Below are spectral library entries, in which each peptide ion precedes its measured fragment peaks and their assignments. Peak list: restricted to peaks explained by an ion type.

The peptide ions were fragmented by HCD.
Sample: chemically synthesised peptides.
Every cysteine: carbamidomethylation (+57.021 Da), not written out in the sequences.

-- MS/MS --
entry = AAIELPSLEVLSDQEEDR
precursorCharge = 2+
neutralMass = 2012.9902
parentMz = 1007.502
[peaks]
102.054;3 = imm. E, 115.087;4 = a2+, 143.081;4 = b2+, 157.133;11 = internal AI-CO, 175.119;41 = y1+, 185.091;9 = internal PS, 185.127;10 = internal AI, 211.144;22 = internal LP
215.138;20 = internal IE-CO, 243.134;45 = internal IE, 256.165;53 = b3+, 290.147;13 = y2+, 296.161;16 = internal AIE-H2O, 314.171;28 = internal AIE, 357.212;24 = a4+, 385.208;41 = b4+
419.187;10 = y3+, 427.217;27 = internal ELPS, 526.289;12 = internal PSLEV, 658.278;12 = y5-H2O+, 659.260;11 = y5-NH3+, 676.287;53 = y5+, 878.354;35 = y7+, 991.430;25 = y8+
1090.502;23 = y9+, 1219.541;25 = y10+, 1419.654;12 = y12+, 1498.712;8 = y13-H2O+, 1499.684;11 = y13-NH3+, 1516.709;100 = y13+
Confidence: 99%

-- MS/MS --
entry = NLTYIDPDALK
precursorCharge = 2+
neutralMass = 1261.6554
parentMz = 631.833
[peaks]
136.075;3 = imm. Y, 147.112;3 = y1+, 200.139;82 = a2+, 211.108;4 = b2-NH3+, 215.138;2 = internal LT, 228.134;41 = b2+, 237.122;6 = internal TY-CO, 247.109;3 = internal TY-H2O
260.197;2 = y2+, 265.118;6 = internal TY, 311.171;18 = b3-H2O+, 312.157;3 = b3-NH3+, 329.181;15 = b3+, 331.235;4 = y3+, 467.747;3 = y8++, 474.233;10 = b4-H2O+
492.247;2 = b4+, 509.265;4 = y9-H2O++, 543.313;45 = y5+, 565.808;2 = y10-H2O++, 622.828;24 = prec-H2O++, 658.339;23 = y6+, 702.345;2 = b6-H2O+, 771.423;38 = y7+
934.486;58 = y8+, 1017.522;3 = y9-H2O+, 1035.533;100 = y9+
Confidence: 99%

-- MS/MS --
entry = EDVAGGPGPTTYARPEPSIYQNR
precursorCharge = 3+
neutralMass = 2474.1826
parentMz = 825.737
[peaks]
245.077;17 = b2+, 326.136;11 = b3-H2O+, 344.145;27 = b3+, 387.186;3 = a4+, 397.171;11 = b4-H2O+, 415.182;20 = b4+, 454.194;8 = b5-H2O+, 472.204;10 = b5+
501.232;5 = a6+, 511.214;16 = b6-H2O+, 529.223;20 = b6+, 630.326;6 = y10++, 665.847;3 = y11++, 677.826;4 = b14-H2O++, 683.300;4 = b8+, 686.826;5 = b14++
711.359;27 = y20+++, 744.382;22 = y21+++, 747.383;8 = y12++, 797.896;8 = y13++, 799.886;4 = b16++, 819.735;43 = prec-H2O+++, 877.455;4 = y7+, 896.948;21 = y15++
925.460;7 = y16++, 973.992;100 = y17++, 1002.502;41 = y18++, 1031.012;92 = y19++, 1066.529;53 = y20++, 1103.542;4 = y9+, 1116.068;5 = y21++
Confidence: 99%